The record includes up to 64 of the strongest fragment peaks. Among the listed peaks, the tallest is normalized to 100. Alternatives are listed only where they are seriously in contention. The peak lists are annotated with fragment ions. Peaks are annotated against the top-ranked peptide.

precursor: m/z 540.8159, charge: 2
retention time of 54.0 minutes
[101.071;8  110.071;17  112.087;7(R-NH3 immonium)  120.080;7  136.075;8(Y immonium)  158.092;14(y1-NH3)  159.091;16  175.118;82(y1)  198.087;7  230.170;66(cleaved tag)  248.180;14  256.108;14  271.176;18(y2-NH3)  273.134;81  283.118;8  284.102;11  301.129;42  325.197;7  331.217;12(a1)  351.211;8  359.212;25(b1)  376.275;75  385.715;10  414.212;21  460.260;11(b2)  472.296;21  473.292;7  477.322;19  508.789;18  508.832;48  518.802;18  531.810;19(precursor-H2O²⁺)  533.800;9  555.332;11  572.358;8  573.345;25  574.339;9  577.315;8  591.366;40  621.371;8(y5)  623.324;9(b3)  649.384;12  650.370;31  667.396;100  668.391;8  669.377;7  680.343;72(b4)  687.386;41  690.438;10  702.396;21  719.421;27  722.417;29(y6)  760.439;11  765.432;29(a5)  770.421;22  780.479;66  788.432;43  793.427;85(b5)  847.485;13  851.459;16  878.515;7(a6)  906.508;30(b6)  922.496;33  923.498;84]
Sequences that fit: {"(+229.16)-ETYGLLR": "confident"}
Mass error: -0.5 ppm | Stretches of unproven order: none

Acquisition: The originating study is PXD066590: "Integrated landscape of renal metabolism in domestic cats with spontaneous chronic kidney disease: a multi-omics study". The sample under study is from Felis catus. Sample conditions: material: kidney cortex. Digestion of the proteins employed trypsin. MS instrument: Orbitrap Fusion Lumos.